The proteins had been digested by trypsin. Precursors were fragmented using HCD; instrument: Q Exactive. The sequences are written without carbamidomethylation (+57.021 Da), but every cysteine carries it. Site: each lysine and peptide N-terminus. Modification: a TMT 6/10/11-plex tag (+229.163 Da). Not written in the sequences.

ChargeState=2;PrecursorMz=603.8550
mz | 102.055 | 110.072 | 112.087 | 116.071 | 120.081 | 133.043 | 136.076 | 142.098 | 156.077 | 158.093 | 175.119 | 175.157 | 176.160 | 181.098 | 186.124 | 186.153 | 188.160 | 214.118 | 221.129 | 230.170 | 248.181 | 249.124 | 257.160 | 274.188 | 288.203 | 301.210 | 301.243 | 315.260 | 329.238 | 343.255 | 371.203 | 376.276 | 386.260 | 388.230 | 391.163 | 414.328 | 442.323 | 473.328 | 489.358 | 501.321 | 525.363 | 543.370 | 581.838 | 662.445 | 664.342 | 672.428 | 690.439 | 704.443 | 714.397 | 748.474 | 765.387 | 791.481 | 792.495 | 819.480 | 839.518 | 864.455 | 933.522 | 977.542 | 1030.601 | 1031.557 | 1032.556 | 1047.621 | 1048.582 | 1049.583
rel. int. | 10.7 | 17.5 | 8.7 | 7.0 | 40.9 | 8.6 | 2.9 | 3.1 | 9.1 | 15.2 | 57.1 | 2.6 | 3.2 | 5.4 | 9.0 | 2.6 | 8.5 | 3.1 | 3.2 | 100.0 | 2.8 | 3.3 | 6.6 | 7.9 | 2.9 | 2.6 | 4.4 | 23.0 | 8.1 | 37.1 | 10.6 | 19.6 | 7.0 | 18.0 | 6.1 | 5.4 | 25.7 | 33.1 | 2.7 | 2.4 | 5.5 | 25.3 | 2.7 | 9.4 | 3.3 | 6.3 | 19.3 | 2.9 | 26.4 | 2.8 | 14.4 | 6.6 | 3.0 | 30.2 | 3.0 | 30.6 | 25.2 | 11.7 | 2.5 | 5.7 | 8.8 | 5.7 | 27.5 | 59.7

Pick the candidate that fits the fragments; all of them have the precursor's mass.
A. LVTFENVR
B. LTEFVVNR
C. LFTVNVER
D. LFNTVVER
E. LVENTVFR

Answer: A
Matched b and y ions: 12 for A, 5 for B, 4 for C, 3 for D and 5 for E.

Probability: 0.99
Marked peaks: y(1) at 175.119; y(2) at 274.188; y(3) at 388.230; y(5) at 664.342; y(6) at 765.387; y(7) at 864.455; b(1) at 343.255; b(2) at 442.323; b(3) at 543.370; b(4) at 690.439; b(5) at 819.480; b(6) at 933.522; y(1)-NH3 at 158.093; y(2)-NH3 at 257.160; y(3)-NH3 at 371.203; b(3)-H2O at 525.363; b(4)-H2O at 672.428; a(1) at 315.260; a(2) at 414.328; a(4) at 662.445; a(5) at 791.481; int NV-CO at 186.124; int NV at 214.118; int TF-CO at 221.129; int TF at 249.124; int FEN at 391.163; imm. E at 102.055; imm. R-NH3 at 112.087; imm. F at 120.081; whole tag at 230.170